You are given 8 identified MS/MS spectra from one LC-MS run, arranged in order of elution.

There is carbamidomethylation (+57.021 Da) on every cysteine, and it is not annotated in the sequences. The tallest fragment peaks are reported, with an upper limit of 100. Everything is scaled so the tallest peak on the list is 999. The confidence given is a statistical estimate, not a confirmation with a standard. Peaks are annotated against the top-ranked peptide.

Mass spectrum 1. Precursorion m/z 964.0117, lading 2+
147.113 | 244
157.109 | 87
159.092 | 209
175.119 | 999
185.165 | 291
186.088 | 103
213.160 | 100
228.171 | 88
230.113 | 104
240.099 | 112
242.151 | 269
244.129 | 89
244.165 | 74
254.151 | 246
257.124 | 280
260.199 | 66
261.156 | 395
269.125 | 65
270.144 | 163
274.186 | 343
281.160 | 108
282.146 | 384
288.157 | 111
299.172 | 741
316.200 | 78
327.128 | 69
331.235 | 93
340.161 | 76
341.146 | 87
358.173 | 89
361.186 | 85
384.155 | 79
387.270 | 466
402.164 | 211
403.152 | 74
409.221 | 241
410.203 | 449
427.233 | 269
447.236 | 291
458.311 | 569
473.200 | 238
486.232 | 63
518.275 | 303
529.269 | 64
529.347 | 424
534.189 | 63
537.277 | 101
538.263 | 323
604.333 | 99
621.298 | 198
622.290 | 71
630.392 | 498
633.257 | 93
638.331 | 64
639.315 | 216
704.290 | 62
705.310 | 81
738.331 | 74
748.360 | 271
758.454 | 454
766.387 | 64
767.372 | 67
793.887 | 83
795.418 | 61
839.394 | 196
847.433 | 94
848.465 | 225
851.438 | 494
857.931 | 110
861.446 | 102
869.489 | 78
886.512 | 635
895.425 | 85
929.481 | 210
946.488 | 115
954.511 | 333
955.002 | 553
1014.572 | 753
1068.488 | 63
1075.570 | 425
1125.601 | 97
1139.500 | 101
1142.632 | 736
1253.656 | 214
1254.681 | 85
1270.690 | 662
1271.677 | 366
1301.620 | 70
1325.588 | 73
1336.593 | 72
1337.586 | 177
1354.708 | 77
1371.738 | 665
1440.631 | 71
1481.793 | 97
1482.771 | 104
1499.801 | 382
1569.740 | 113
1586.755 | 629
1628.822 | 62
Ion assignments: y1 +R at 175.119; y2 +V at 274.186; y3 +L at 387.270; y4 +A at 458.311; y5 +A at 529.347; y6 +T at 630.392; y7 +Q at 758.454; y8 +Q at 886.512; y9 +Q at 1014.572; y10 +Q at 1142.632; y11 +Q at 1270.690; y12 +T at 1371.738; y13 +Q at 1499.801; b2 +QG at 186.088; b3 +L at 299.172; b4 +Q at 427.233; y1-H2O at 157.109; y8-NH3 at 869.489; y10-NH3 at 1125.601; y11-NH3 at 1253.656; y12-NH3 at 1354.708; y13-H2O at 1481.793; y13-NH3 at 1482.771; b3-H2O at 281.160; b3-NH3 at 282.146; b4-H2O at 409.221; b4-NH3 at 410.203; b5-H2O at 537.277; b5-NH3 at 538.263; b6-H2O at 638.331; b6-NH3 at 639.315; b7-H2O at 766.387; b7-NH3 at 767.372; b8-NH3 at 895.425; parent-H2O^2 at 954.511; parent-NH3^2 at 955.002; int(LV-CO) at 185.165; int(LV) at 213.160; int(QT) at 230.113; int(LQ) at 242.151; int(TAA) at 244.129; int(QQ) at 257.124; int(QQT-H2O) at 340.161; int(QQT) at 358.173; int(QQTQ) at 486.232
What it could be: {"QGLQQTQQQQQTAALVR isolated at M+1": "90%"}
Molecular formula: C79H136N28O28 | Cleavages seen: 15 of 16

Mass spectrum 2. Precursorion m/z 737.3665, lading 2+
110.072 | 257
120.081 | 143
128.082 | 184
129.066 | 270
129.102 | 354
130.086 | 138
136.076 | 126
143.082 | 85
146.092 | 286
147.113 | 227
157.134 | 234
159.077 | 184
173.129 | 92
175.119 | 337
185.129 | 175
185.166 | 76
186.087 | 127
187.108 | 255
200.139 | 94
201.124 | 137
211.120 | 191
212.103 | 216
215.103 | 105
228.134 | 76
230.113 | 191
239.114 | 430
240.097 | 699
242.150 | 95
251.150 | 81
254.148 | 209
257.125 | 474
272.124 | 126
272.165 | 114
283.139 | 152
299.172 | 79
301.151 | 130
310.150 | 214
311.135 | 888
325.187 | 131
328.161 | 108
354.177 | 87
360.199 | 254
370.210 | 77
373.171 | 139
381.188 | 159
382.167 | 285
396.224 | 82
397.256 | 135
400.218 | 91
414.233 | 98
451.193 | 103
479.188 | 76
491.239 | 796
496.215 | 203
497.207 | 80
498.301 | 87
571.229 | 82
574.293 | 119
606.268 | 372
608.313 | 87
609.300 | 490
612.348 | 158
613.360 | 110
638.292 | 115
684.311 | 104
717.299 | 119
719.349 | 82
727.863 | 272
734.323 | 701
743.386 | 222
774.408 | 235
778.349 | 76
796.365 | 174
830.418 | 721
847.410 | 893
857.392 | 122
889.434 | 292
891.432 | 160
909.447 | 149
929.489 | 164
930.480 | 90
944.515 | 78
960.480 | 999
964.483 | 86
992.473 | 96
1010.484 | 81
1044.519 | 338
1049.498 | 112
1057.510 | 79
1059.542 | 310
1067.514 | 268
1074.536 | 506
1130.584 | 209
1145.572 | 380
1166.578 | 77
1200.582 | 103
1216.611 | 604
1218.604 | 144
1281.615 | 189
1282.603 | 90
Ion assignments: y1 +R at 175.119; y3 +GQ at 360.199; y4 +M at 491.239; y5 +D at 606.268; y6 +Q at 734.323; y7 +L at 847.410; y9 +NL at 1074.536; y10 +A at 1145.572; y11 +A at 1216.611; b2 +QQ at 257.125; b3 +A at 328.161; y6-NH3 at 717.299; y9-NH3 at 1057.510; b2-H2O at 239.114; b2-NH3 at 240.097; b3-H2O at 310.150; b3-NH3 at 311.135; b4-H2O at 381.188; b5-NH3 at 496.215; b6-H2O at 608.313; b6-NH3 at 609.300; b9-H2O at 964.483; parent-H2O^2 at 727.863; int(AA) at 143.082; int(AN) at 186.087; int(NL-CO) at 200.139; int(NL) at 228.134; int(LQ) at 242.150; int(ANL) at 299.172; int(AANL) at 370.210
What it could be: {"QQAANLLQDMGQR isolated at M+1": "90%"}
Molecular formula: C59H101N21O21S | Cleavages seen: 9 of 12 | Organism: Homo sapiens

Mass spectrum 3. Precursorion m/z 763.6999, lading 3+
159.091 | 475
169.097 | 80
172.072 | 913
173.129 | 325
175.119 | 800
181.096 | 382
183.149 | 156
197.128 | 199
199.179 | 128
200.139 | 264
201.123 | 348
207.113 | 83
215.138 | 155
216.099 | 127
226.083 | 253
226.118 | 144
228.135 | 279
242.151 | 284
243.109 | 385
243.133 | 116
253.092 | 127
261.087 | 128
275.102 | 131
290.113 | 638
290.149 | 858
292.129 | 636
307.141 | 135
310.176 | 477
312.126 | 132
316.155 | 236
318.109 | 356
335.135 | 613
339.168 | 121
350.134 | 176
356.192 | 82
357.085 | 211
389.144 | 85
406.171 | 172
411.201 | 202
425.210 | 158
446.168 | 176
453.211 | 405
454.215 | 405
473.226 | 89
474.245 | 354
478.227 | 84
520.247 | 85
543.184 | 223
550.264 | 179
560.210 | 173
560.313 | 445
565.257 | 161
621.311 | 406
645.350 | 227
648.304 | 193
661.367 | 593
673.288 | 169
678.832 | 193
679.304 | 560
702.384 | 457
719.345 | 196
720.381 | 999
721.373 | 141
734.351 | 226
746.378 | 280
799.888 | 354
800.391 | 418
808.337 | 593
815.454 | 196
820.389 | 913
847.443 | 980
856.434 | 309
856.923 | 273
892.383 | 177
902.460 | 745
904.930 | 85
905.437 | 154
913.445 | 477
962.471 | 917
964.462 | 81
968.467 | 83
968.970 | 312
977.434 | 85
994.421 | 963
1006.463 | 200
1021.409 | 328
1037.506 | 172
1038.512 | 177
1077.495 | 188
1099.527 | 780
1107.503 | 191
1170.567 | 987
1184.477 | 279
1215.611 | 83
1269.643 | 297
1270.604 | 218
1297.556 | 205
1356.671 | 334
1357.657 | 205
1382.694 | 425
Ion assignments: y1 +R at 175.119; y5 at 560.313; y6 +T at 661.367; y7 +W at 847.443; y8 +D at 962.471; y9 +H at 1099.527; y9^2 at 550.264; y10 +A at 1170.567; y11 +V at 1269.643; y12 +S at 1356.671; y12^2 at 678.832; y14^2 +NQ at 799.888; y15^2 +L at 856.434; y16^2 +N at 913.445; b2 +GN at 172.072; b3 +Y at 335.135; y8-NH3^2 at 473.226; y13-NH3^2 at 734.351; y16-NH3^2 at 904.930; y17-H2O^2 at 968.467; y17-NH3^2 at 968.970; y19-NH3^2 at 1107.503; b3-NH3 at 318.109; b4-NH3 at 446.168; b5-NH3 at 560.210; b6-NH3 at 673.288; a3 at 307.141; int(QNL) at 356.192; int(NYQ) at 406.171; Imm-W at 159.091; y14^2+i at 800.391; y16-NH3^2+i at 905.437
What it could be: {"GNYQNLNQSVAHDWTSGLQR isolated at M+1": "90%"}
Molecular formula: C97H146N32O33 | Cleavages seen: 14 of 19 | Organism: Homo sapiens
Likely co-fragmented peptide: SKTEADMEEYIWENSSSER [z=3] - y4 at 478.227; y5 at 565.257; y6 at 679.304; y8 at 994.421; b9 at 1021.409; b10 at 1184.477; b11 at 1297.556

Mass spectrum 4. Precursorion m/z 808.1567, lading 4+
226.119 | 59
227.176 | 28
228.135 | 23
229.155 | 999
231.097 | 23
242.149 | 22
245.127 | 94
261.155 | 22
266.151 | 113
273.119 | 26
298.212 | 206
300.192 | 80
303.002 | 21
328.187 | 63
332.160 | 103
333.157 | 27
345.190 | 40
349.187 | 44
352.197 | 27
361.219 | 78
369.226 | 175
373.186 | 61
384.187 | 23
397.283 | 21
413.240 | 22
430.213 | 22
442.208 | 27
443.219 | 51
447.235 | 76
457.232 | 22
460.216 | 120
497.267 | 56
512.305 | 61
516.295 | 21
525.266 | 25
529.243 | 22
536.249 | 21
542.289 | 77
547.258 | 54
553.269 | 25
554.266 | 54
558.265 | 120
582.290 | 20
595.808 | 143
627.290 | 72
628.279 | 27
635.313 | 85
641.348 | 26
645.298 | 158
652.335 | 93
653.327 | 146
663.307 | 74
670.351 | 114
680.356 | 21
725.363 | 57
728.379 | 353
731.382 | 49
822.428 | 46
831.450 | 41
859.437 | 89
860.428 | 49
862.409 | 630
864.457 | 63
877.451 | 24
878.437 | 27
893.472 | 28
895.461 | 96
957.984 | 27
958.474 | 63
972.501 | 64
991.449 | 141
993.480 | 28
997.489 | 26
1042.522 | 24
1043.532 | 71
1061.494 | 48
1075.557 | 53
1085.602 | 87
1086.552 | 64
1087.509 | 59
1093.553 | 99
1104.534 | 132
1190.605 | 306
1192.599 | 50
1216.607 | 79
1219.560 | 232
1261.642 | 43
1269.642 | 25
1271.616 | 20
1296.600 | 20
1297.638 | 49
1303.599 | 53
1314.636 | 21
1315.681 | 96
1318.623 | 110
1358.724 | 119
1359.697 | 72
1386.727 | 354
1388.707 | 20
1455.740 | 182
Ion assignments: y3 +PPR at 369.226; y4 +F at 516.295; y6 +NT at 731.382; y7 +Q at 859.437; y9 +PH at 1093.553; y10 +P at 1190.605; y10^2 at 595.808; y11 +A at 1261.642; y13 +PP at 1455.740; y13^2 at 728.379; y17^2 at 957.984; b6 at 542.289; b8 +GA at 670.351; b11 +PGA at 895.461; b12 +F at 1042.522; b15 +GQS at 1314.636; y3-NH3 at 352.197; y9-H2O at 1075.557; y24-NH3^2 at 1271.616; b6-NH3 at 525.266; b7-NH3 at 582.290; b8-H2O at 652.335; b8-NH3 at 653.327; b11-NH3 at 878.437; b15-NH3 at 1297.638; int(GAP) at 226.119; int(LGA) at 242.149; int(PPA) at 266.151; int(GTN) at 273.119; int(SPF) at 332.160; int(FGQ) at 333.157; int(PGAF) at 373.186; int(QSPF) at 460.216; int(PGAFGQ) at 558.265; b12+i at 1043.532
What it could be: {"VGGTNLGAPGAFGQSPFSQPPAPPHQNTFPPR isolated at M+1": "90%"}
Molecular formula: C146H214N42O42 | Cleavages seen: 13 of 31 | Organism: Homo sapiens

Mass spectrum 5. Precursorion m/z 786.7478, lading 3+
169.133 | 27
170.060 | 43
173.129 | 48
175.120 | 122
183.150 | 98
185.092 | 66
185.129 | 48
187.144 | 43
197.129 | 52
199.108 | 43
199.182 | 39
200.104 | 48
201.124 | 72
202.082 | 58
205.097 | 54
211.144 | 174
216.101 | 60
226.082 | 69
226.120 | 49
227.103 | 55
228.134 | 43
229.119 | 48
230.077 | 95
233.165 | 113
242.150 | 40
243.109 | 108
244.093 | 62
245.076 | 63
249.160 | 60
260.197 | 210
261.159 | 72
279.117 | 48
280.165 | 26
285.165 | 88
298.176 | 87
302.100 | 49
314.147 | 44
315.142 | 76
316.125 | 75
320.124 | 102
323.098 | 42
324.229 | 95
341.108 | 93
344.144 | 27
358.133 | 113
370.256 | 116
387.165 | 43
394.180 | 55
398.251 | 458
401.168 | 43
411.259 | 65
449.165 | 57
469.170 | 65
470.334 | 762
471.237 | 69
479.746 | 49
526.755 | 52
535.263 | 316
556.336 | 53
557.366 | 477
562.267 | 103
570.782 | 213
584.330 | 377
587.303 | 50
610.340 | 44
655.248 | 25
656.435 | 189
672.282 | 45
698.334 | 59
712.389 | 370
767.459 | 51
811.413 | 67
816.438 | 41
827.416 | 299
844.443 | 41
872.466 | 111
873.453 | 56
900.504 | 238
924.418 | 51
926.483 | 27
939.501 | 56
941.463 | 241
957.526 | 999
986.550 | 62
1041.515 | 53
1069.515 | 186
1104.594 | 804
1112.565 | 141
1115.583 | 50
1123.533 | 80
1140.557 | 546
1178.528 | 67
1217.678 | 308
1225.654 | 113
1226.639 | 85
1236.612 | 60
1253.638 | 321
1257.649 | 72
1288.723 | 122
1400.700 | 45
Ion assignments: y2 +LK at 260.197; y3^2 +L at 187.144; y4 +P at 470.334; y5 +S at 557.366; y6 +V at 656.435; y8 +DE at 900.504; y9 +G at 957.526; y10 +F at 1104.594; y11 +L at 1217.678; y12 +A at 1288.723; b2 +RQ at 285.165; b3 +I at 398.251; b4 +W at 584.330; b5 +Q at 712.389; b6 +D at 827.416; b7 +N at 941.463; b7^2 at 471.237; b8 +Q at 1069.515; b8^2 at 535.263; b9 +A at 1140.557; b9^2 at 570.782; b10 +L at 1253.638; b11 +F at 1400.700; y7-H2O at 767.459; b8-NH3^2 at 526.755; b9-NH3 at 1123.533; b9-NH3^2 at 562.267; b10-NH3 at 1236.612; a3 at 370.256; a4 at 556.336; a9 at 1112.565; int(PL-CO) at 183.150; int(SP) at 185.092; int(AL) at 185.129; int(QA) at 200.104; int(EV-CO) at 201.124; int(DN-CO) at 202.082; int(FG) at 205.097; int(PL) at 211.144; int(EV) at 229.119; int(DN) at 230.077; int(LF-CO) at 233.165; int(QI) at 242.150; int(NQ) at 243.109; int(QD) at 244.093; int(DE) at 245.076; int(LF) at 261.159; int(SPL-H2O) at 280.165; int(SPL) at 298.176; int(GDE) at 302.100; int(NQA) at 314.147; int(WQ) at 315.142; int(FGD) at 320.124; int(PLL) at 324.229; int(DEV) at 344.144; int(QDN) at 358.133; int(GDEV) at 401.168; int(SPLL) at 411.259; int(FGDE) at 449.165
What it could be: {"RQIWQDNQALFGDEVSPLLK isolated at M+1": "90%"}
Molecular formula: C106H165N29O32 | Cleavages seen: 16 of 19 | Organism: Homo sapiens

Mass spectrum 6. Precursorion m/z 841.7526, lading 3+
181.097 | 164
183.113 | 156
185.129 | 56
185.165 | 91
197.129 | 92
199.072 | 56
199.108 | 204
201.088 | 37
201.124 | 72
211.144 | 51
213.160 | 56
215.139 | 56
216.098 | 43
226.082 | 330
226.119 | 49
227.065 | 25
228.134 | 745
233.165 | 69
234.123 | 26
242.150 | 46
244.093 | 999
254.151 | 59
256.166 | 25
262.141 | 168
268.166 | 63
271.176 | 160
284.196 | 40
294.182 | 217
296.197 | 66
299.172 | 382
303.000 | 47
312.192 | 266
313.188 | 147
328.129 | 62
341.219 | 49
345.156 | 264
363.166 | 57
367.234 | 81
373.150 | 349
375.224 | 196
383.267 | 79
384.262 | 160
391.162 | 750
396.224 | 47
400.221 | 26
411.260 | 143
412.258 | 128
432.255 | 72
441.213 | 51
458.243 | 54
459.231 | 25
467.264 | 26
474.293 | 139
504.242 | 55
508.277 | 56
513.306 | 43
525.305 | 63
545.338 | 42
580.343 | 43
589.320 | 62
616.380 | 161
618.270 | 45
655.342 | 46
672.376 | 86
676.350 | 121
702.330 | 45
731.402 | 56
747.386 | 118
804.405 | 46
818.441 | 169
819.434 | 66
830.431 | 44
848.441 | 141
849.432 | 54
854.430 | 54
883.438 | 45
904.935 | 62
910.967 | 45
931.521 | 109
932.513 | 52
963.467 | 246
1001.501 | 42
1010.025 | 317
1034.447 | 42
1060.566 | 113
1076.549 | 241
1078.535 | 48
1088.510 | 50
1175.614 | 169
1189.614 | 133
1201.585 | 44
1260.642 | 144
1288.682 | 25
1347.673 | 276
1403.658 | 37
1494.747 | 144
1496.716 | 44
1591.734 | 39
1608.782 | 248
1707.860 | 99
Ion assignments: y3 +REK at 432.255; y4 +I at 545.338; y5 +A at 616.380; y6 +D at 731.402; y7 +S at 818.441; y8 +I at 931.521; y9 +E at 1060.566; y10 +E at 1189.614; y11 +A at 1260.642; y12 +S at 1347.673; y13 +F at 1494.747; y14 +N at 1608.782; y15 +V at 1707.860; y15^2 at 854.430; y16^2 +I at 910.967; y18^2 +PT at 1010.025; b2 +EN at 244.093; b3 +F at 391.162; b4 +I at 504.242; b10 at 1175.614; b14 at 1591.734; y18-NH3^2 at 1001.501; b2-H2O at 226.082; b2-NH3 at 227.065; b3-H2O at 373.150; a2 at 216.098; a3 at 363.166; int(PT-H2O) at 181.097; int(IS-H2O) at 183.113; int(AI) at 185.129; int(IV-CO) at 185.165; int(TI-H2O) at 197.129; int(PT) at 199.108; int(AE) at 201.088; int(IS) at 201.124; int(IP) at 211.144; int(IV) at 213.160; int(TI) at 215.139; int(IPT-H2O) at 294.182; int(IPT) at 312.192; int(PTIV) at 411.260; int(PTIVN) at 525.305; int(PTIVNF) at 672.376
What it could be: {"ENFIPTIVNFSAEEISDAIREK isolated at M+1": "90%"}
Molecular formula: C112H176N28O38 | Cleavages seen: 17 of 21 | Organism: Homo sapiens

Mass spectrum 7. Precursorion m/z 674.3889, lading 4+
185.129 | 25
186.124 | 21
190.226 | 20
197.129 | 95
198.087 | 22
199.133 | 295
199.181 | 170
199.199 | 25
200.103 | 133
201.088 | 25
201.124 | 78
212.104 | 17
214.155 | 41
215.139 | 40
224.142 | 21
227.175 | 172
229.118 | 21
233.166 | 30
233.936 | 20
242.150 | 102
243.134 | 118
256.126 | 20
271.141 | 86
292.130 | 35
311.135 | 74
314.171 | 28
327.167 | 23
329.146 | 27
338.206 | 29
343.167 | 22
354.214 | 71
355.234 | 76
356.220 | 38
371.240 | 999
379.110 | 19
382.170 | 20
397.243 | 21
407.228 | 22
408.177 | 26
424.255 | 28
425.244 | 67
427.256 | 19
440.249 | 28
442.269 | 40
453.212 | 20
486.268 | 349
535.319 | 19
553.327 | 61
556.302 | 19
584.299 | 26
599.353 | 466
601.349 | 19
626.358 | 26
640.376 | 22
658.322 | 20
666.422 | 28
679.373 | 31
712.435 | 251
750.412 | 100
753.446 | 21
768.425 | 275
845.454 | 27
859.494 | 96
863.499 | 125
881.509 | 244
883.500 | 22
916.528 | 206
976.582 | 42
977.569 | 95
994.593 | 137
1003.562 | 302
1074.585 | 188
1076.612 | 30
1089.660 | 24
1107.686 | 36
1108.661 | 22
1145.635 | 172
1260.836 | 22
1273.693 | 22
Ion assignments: y3 +PVR at 371.240; y3^2 at 186.124; y4 +D at 486.268; y5 +L at 599.353; y6 +L at 712.435; y8 +GF at 916.528; y9 +S at 1003.562; y10 +A at 1074.585; y11 +A at 1145.635; y12 +Q at 1273.693; b2 +QL at 242.150; b3 +L at 355.234; b4 +S at 442.269; b8 at 768.425; b9 +L at 881.509; b10 +I at 994.593; b11 +L at 1107.686; y3-NH3 at 354.214; b2-H2O at 224.142; b3-NH3 at 338.206; b4-H2O at 424.255; b4-NH3 at 425.244; b7-H2O at 679.373; b8-H2O at 750.412; b9-H2O at 863.499; b10-H2O at 976.582; b10-NH3 at 977.569; b11-H2O at 1089.660; a2 at 214.155; int(AL) at 185.129; int(PV) at 197.129; int(LL-CO) at 199.181; int(AQ) at 200.103; int(EA) at 201.088; int(LS) at 201.124; int(LE-CO) at 215.139; int(LL) at 227.175; int(LD) at 229.118; int(LE) at 243.134; int(AQA) at 271.141; int(SGF) at 292.130; int(EAQ-H2O) at 311.135; int(LEA) at 314.171; int(PGTA) at 327.167; int(EAQ) at 329.146; int(LLE) at 356.220; int(LLEA) at 427.256; int(PGTAL) at 440.249
What it could be: {"QLLSPGTALILLEAQAASGFLLDPVR isolated at M+1": "90%"}
Molecular formula: C123H205N31O36 | Cleavages seen: 16 of 25 | Organism: Homo sapiens

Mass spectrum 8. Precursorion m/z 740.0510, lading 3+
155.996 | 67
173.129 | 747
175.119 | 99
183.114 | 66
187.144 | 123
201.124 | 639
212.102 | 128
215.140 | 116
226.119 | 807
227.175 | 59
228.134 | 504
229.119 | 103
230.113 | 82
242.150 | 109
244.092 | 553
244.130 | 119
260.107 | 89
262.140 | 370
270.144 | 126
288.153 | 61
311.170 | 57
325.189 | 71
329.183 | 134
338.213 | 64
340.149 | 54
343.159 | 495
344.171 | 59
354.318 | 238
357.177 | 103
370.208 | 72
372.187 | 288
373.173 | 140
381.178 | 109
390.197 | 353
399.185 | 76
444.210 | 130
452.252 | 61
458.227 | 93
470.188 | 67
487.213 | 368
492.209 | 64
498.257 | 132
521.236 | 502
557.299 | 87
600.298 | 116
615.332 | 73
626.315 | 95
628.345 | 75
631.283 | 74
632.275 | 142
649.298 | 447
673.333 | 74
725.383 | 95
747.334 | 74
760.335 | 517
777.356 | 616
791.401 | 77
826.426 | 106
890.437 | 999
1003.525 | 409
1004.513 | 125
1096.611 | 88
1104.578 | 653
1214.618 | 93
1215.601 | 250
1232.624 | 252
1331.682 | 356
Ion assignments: y2 +DK at 262.140; y3 +Q at 390.197; y4 +M at 521.236; y5 +Q at 649.298; y6 +Q at 777.356; y7 +L at 890.437; y8 +L at 1003.525; y9 +T at 1104.578; y10 +Q at 1232.624; y11 +V at 1331.682; b2 +(carb)-TV at 244.130; b3 +Q at 372.187; b4 +D at 487.213; b5 +L at 600.298; b11 at 1215.601; y3-NH3 at 373.173; y5-H2O at 631.283; y5-NH3 at 632.275; y6-NH3 at 760.335; y10-H2O at 1214.618; b2-H2O at 226.119; b4-NH3 at 470.188; int(LT-CO) at 187.144; int(DL-CO) at 201.124; int(QT-H2O) at 212.102; int(LT) at 215.140; int(LL) at 227.175; int(VQ) at 228.134; int(DL) at 229.119; int(QT) at 230.113; int(LQ) at 242.150; int(QD) at 244.092; int(QM) at 260.107; int(TSV-H2O) at 270.144; int(TSV) at 288.153; int(VQT-H2O) at 311.170; int(VQT) at 329.183; int(VQD) at 343.159; int(QDL) at 357.177; int(LQQ) at 370.208; int(QDLT) at 458.227
What it could be: {"(carb)-TVQDLTSVVQTLLQQMQDK": "99%"}
Molecular formula: C93H160N26O34S | Precursor error: +0.0 ppm | Cleavages seen: 14 of 18 | Organism: Homo sapiens

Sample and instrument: Organism of origin: Homo sapiens. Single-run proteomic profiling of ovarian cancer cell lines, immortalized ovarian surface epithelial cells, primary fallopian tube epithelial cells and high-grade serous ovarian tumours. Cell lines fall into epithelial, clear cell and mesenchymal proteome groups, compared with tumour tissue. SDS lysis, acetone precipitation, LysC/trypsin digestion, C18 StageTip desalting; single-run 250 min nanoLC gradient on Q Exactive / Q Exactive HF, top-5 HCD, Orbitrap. Experimental condition: material: cell line; strain: JHOS2. The protease here was trypsin. Which fragmentation method? HCD.